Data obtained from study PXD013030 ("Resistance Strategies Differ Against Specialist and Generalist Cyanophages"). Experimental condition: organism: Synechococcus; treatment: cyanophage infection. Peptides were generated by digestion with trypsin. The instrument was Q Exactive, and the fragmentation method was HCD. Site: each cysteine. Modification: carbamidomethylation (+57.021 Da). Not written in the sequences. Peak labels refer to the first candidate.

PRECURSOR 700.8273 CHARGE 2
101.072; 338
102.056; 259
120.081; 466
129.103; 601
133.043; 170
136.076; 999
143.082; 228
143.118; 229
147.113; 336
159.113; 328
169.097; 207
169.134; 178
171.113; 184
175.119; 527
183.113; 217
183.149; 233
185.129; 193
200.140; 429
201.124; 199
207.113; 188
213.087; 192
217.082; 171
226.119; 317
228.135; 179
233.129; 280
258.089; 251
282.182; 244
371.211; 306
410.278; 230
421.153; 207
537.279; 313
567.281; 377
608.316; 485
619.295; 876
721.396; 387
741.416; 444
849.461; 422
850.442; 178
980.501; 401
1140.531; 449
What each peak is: immonium Q 101.072, immonium C(cam) 133.043, immonium Y 136.076, AA internal 143.082, y(1) 175.119, LA internal 185.129, a(2) 233.129, PC internal 258.089, b(3) 421.153, y(5) 537.279, y(6) 608.316, y(11)++ 619.295, y(7) 721.396, y(8) 849.461, y(9) 980.501, y(10) 1140.531
What it could be:
  YPCMQLAYAAGR | 99%
Chemical formula: C61H93N17O17S2
Monoisotopic mass: 1399.6377 Da
Precursor error: +1.7 ppm
Bonds covered: 8 of 11
Residues the ladder does not order: Y8-G11